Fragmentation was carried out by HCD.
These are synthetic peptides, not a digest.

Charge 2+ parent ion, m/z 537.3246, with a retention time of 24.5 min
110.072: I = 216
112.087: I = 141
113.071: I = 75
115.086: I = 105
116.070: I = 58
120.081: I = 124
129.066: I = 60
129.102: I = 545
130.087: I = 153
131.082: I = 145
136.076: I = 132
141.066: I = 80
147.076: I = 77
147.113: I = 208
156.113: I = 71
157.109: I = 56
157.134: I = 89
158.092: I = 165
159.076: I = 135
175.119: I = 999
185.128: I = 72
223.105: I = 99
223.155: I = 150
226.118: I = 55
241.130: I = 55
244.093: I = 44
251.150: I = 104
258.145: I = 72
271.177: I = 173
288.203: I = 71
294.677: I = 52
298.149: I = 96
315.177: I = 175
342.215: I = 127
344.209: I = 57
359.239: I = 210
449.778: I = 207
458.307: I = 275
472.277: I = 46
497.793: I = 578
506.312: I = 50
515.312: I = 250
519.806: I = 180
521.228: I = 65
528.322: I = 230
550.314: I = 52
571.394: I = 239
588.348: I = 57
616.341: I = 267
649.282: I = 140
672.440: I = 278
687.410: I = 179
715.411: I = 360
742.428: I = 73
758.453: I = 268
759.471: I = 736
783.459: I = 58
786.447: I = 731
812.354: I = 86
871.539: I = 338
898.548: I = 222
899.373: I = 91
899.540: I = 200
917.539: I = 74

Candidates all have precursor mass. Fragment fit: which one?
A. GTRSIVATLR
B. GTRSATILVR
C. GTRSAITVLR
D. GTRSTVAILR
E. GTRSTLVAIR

Candidate E: GTRSTLVAIR. Matched b and y ions by option: 9 for A, 6 for B, 8 for C, 9 for D and 12 for E.

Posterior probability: 0.99
Annotated peaks: 112.087 -> R-NH3 immonium | 131.082 -> a2 | 141.066 -> b2-H2O | 157.109 -> y1-H2O | 157.134 -> internal AI-CO | 158.092 -> y1-NH3 | 159.076 -> b2 | 175.119 -> y1 | 185.128 -> internal AI | 271.177 -> y2-NH3 | 288.203 -> y2 | 298.149 -> b3-NH3 | 315.177 -> b3 | 342.215 -> y3-NH3 | 359.239 -> y3 | 449.778 -> y8-NH3++ | 458.307 -> y4 | 528.322 -> prec-H2O++ | 571.394 -> y5 | 588.348 -> a6 | 616.341 -> b6 | 672.440 -> y6 | 687.410 -> a7 | 715.411 -> b7 | 758.453 -> a8 | 759.471 -> y7 | 786.447 -> b8 | 898.548 -> y8-NH3